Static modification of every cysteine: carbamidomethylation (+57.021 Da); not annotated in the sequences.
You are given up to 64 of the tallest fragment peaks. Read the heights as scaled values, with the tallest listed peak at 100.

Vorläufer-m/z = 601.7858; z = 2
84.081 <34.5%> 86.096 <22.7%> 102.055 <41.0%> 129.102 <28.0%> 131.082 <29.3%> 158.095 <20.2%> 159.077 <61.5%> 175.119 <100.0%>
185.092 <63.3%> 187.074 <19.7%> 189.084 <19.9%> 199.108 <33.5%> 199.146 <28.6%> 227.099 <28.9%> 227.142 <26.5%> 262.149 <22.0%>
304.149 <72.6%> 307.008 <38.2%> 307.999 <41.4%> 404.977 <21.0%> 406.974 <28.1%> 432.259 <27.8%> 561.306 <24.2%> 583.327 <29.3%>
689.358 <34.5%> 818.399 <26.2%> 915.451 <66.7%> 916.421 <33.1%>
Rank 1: TGEPEQEAVSR (confidence 0.99)
Chemical formula: C48H79N15O21
Intensity explained: 44%
Backbone bonds with an ion: 8 of 10
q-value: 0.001
Protein: Drebrin-like protein (Dbnl, Q62418)
Order not fixed by the main ion series: T1-G2, A8-V9
Assignments:
immonium E: 102.055
a2: 131.082
y1-NH3: 158.095
b2: 159.077
y1: 175.119
y2: 262.149
y4: 432.259
y5: 561.306
y6: 689.358
y7: 818.399
y8: 915.451

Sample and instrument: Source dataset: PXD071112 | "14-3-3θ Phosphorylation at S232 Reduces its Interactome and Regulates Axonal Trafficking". The sample derives from Mus musculus. Conditions of this sample: material: cerebral cortex; genotype: Cre control; sex: female; time: 3 months of age; extract: anti-14-3-3θ immunoprecipitation. The peptides result from digestion with trypsin. The peptide ions were fragmented by HCD; the mass spectrometer was LTQ Orbitrap Velos.